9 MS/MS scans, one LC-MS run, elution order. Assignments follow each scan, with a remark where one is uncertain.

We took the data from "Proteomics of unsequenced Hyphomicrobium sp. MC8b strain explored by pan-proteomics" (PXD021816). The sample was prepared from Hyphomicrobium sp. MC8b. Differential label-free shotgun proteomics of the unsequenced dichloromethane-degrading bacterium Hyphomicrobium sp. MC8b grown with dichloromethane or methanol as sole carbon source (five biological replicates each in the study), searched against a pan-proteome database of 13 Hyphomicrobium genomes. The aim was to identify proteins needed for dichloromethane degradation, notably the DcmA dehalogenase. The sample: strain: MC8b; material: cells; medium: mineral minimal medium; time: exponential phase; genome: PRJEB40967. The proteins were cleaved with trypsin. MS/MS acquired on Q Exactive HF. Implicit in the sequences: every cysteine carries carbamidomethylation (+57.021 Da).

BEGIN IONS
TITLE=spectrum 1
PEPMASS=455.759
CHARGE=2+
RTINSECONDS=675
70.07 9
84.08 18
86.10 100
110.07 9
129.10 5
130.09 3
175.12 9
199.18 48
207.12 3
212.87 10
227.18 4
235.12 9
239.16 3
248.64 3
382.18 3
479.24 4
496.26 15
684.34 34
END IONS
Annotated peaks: 70.07 [P immonium], 86.10 [L/I immonium], 110.07 [H immonium], 175.12 [y1], 199.18 [a2], 207.12 [int(PH-CO)], 227.18 [b2], 235.12 [int(PH)], 248.64 [y4++], 382.18 [y3-NH3], 479.24 [y4-NH3], 496.26 [y4], 684.34 [y6]
Potential peptides:
* LISTPHSR, uncertain, 50%
* other, uncertain, 50%

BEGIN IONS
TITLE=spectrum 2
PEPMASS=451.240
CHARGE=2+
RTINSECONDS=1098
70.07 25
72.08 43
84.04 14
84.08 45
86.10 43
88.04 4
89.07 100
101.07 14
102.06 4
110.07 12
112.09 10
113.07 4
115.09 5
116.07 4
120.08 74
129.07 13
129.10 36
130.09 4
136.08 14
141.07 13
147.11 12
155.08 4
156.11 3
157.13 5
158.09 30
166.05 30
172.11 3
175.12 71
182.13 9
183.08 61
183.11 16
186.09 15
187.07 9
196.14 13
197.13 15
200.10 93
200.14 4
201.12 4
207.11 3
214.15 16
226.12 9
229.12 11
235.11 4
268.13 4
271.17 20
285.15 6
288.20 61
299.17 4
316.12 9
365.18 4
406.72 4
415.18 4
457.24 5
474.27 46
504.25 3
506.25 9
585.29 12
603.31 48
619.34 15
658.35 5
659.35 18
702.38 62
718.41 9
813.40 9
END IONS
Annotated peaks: 72.08 [V immonium], 84.04 [E-H2O immonium], 86.10 [L/I immonium], 101.07 [Q immonium], 102.06 [E immonium], 112.09 [R-NH3 immonium], 158.09 [y1-NH3], 172.11 [a2], 175.12 [y1], 183.08 [b2-NH3], 187.07 [int(EG)], 200.10 [b2], 201.12 [int(VE-CO)], 229.12 [int(VE)], 271.17 [a3], 288.20 [y2], 299.17 [b3], 316.12 [int(EGE)], 406.72 [y7-H2O++], 415.18 [int(VEGE)], 457.24 [y4-NH3], 474.27 [y4], 585.29 [y5-H2O], 603.31 [y5], 702.38 [y6]
Potential peptides:
* AQVEGELR, probable, 90%
Molecular formula: C37H64N12O14
Monoisotopic mass: 900.4665 Da

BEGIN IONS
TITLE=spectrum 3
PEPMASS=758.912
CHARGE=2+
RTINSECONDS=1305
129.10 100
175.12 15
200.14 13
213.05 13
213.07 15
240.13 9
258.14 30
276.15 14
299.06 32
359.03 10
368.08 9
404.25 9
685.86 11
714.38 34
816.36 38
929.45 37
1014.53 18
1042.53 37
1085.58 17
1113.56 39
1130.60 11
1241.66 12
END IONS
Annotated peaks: 129.10 [y1-H2O], 200.14 [int(AK)], 258.14 [y2-H2O], 276.15 [y2], 404.25 [y3], 685.86 [b12++], 816.36 [b7], 929.45 [b8], 1014.53 [a9], 1042.53 [b9], 1085.58 [a10], 1113.56 [b10], 1241.66 [b11]
Potential peptides:
* VAMQRDDLIAKEK, probable, 95%
Molecular formula: C64H113N19O21S
Monoisotopic mass: 1515.8079 Da

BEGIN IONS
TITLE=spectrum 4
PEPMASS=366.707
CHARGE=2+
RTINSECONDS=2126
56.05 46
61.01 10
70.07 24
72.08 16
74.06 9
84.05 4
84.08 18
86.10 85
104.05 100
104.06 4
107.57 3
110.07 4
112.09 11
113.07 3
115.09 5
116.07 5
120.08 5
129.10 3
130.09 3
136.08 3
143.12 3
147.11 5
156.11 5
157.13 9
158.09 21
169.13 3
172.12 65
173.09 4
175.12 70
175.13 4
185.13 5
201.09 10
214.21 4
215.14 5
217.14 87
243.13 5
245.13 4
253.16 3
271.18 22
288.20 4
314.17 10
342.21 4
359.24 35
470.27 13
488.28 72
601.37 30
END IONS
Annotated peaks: no ion series assigned
Potential peptides: no reliable match

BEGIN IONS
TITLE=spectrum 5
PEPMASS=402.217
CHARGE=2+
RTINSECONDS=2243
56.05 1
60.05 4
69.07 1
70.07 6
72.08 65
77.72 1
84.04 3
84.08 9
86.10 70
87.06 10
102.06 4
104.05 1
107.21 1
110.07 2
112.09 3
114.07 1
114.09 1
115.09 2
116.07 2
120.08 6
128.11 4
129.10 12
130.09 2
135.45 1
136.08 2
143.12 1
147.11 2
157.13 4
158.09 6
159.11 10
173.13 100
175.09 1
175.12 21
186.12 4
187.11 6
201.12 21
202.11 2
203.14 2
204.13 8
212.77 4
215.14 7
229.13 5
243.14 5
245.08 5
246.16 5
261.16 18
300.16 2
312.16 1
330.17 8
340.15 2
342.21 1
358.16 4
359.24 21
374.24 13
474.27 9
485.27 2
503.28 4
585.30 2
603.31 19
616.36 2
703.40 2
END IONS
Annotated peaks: 60.05 [a1], 84.04 [E-H2O immonium], 86.10 [L/I immonium], 102.06 [E immonium], 112.09 [R-NH3 immonium], 158.09 [y1-NH3], 173.13 [a2], 175.12 [y1], 201.12 [b2], 215.14 [int(LE-CO)], 229.13 [y2-NH3], 243.14 [int(LE)], 245.08 [int(ED)], 246.16 [y2], 300.16 [int(DLA)], 312.16 [b3-H2O], 330.17 [b3], 340.15 [int(LED-H2O)], 342.21 [y3-NH3], 358.16 [int(LED)], 359.24 [y3], 474.27 [y4], 585.30 [y5-H2O], 603.31 [y5]
Potential peptides:
* SLEDLAR, favoured, 75%
* other, outside chance, 25%
Apparently also in the isolation window: VSLELGGK (2+), giving 147.11 [y1], 187.11 [b2], 204.13 [y2], 261.16 [y3], 374.24 [y4], 503.28 [y5], 616.36 [y6], 703.40 [y7]

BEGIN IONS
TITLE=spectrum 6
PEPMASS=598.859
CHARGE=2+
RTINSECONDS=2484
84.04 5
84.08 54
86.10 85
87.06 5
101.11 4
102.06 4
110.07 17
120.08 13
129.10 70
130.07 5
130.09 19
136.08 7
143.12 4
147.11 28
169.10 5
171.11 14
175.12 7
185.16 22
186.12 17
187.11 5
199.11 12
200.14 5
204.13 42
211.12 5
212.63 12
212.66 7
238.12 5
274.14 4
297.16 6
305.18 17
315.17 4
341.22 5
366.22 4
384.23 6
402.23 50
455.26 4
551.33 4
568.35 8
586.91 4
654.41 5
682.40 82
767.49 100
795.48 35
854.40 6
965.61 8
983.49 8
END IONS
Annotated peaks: 84.08 [K-NH3 immonium], 86.10 [L/I immonium], 87.06 [N immonium], 101.11 [K immonium], 129.10 [y1-H2O], 130.09 [y1-NH3], 147.11 [y1], 171.11 [int(PT-CO)], 186.12 [y2-H2O], 187.11 [y2-NH3], 199.11 [int(PT)], 204.13 [y2], 211.12 [b2-NH3], 305.18 [y3], 384.23 [y4-H2O], 402.23 [y4], 551.33 [b6-NH3], 568.35 [b6], 654.41 [a7], 682.40 [b7], 767.49 [a8], 795.48 [b8]
Potential peptides:
* ARIAGVNIPTGK, secure, 98%
Molecular formula: C52H93N17O15
Monoisotopic mass: 1195.7037 Da

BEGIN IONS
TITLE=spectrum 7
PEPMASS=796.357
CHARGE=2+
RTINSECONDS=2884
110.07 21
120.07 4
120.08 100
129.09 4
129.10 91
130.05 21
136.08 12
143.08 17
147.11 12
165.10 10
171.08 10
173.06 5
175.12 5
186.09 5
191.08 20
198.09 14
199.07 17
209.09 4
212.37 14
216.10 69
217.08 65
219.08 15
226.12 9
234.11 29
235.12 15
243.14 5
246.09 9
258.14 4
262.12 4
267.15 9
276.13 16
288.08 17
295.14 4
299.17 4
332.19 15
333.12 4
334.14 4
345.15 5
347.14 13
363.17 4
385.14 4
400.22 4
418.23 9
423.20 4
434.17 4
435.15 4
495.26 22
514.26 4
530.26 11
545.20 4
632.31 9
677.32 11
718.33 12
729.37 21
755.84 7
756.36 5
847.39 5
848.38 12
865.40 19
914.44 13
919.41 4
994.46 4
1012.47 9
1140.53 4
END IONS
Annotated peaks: 120.07 [y1], 120.08 [F immonium], 171.08 [b2-H2O], 191.08 [int(SM-CO)], 216.10 [y2-H2O], 217.08 [y2-NH3], 219.08 [int(SM)], 234.11 [y2], 246.09 [int(MN)], 267.15 [int(FF-CO)], 276.13 [int(FQ)], 295.14 [int(FF)], 299.17 [b3-H2O], 333.12 [int(SMN)], 334.14 [int(GEF)], 345.15 [int(FQS-H2O)], 347.14 [y3-H2O], 363.17 [int(FQS)], 400.22 [b4-H2O], 418.23 [b4], 423.20 [int(FFQ)], 434.17 [y4-H2O], 435.15 [y4-NH3], 514.26 [b5-H2O], 718.33 [b7], 847.39 [b8-H2O], 848.38 [b8-NH3], 865.40 [b8], 994.46 [b9-H2O], 1012.47 [b9], 1140.53 [b10]
Potential peptides:
* STKTNGEFFQSMNT, secure, 98%
Molecular formula: C67H102N18O25S
Monoisotopic mass: 1590.6984 Da

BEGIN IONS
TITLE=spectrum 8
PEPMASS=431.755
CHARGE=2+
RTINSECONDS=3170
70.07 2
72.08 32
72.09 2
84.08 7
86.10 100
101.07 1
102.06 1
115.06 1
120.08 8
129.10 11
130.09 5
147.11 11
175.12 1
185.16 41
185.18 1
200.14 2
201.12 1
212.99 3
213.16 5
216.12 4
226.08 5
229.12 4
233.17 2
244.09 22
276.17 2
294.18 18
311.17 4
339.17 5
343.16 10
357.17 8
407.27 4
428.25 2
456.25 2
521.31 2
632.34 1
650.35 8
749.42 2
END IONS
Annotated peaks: 72.08 [V immonium], 84.08 [K-NH3 immonium], 86.10 [L/I immonium], 101.07 [Q immonium], 120.08 [F immonium], 129.10 [y1-H2O], 130.09 [y1-NH3], 147.11 [y1], 185.16 [a2], 213.16 [b2], 244.09 [int(DQ)], 343.16 [int(VDQ)], 407.27 [y3], 428.25 [a4], 456.25 [b4], 632.34 [y5-H2O], 650.35 [y5], 749.42 [y6]
Potential peptides:
* LVDQFLK, outside chance, 35%
* LVDQLFK, outside chance, 5%
* other, uncertain, 60%

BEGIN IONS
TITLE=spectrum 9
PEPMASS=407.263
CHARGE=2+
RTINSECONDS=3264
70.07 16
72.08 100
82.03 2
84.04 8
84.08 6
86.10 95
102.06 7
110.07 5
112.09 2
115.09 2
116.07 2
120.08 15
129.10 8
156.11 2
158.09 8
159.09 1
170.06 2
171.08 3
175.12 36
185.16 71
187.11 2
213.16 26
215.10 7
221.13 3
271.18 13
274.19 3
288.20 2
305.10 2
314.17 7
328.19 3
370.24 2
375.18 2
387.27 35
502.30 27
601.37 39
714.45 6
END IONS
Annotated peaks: 72.08 [V immonium], 86.10 [L/I immonium], 112.09 [R-NH3 immonium], 158.09 [y1-NH3], 175.12 [y1], 185.16 [int(VL-CO)], 187.11 [a2], 213.16 [int(VL)], 215.10 [b2], 271.18 [y2-NH3], 288.20 [y2], 314.17 [b3], 328.19 [int(DVL)], 370.24 [y3-NH3], 387.27 [y3], 714.45 [y6]
Potential peptides:
* VDVLVIR, probable, 90%
Molecular formula: C37H68N10O10
Monoisotopic mass: 812.5120 Da